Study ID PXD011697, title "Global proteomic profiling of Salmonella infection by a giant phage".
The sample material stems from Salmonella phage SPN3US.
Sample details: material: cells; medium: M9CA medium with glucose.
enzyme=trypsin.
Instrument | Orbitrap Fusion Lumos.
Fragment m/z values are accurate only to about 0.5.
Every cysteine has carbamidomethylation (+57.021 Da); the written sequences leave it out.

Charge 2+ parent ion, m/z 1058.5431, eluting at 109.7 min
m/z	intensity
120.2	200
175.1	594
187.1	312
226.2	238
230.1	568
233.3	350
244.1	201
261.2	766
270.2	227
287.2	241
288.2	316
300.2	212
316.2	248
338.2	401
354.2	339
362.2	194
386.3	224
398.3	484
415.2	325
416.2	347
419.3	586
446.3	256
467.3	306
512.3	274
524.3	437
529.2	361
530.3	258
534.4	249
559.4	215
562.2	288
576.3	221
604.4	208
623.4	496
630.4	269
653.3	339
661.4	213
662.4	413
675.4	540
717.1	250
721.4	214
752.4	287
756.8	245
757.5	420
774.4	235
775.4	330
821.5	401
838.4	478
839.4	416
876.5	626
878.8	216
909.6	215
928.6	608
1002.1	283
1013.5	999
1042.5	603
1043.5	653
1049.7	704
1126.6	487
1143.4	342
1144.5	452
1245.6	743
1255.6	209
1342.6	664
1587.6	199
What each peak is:
| m/z | ion |
|---|---|
| 175.1 | y1+ |
| 288.2 | y2+ |
| 419.3 | y3+ |
| 534.4 | y4+ |
| 662.4 | y5+ |
| 775.4 | y6+ |
| 876.5 | y7+ |
| 1013.5 | y8+ |
| 1126.6 | y9+ |
| 1255.6 | y10+ |
| 1342.6 | y11+ |
| 721.4 | y12++ |
| 756.8 | y13++ |
| 821.5 | y14++ |
| 878.8 | y15++ |
| 928.6 | y16++ |
| 1002.1 | y17++ |
| 261.2 | b2+ |
| 604.4 | b5+ |
| 675.4 | b6+ |
| 774.4 | b7+ |
| 270.2 | y2-H2O+ |
| 244.1 | b2-NH3+ |
| 233.3 | a2+ |
| 576.3 | a5+ |
| 1049.7 | precursor-H2O++ |
| 120.2 | Imm-F |
Plausible peptides:
1) IFVDEAVSELHTIQDMLR (0.99)
Modifications: none
Chemical formula: C93H150N24O30S
Calculated monoisotopic mass: 2115.0670 Da
Mass error: +2.2 ppm
Cleavages seen: 17 of 17
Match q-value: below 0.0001
Precursor neutral mass: 2115.072 Da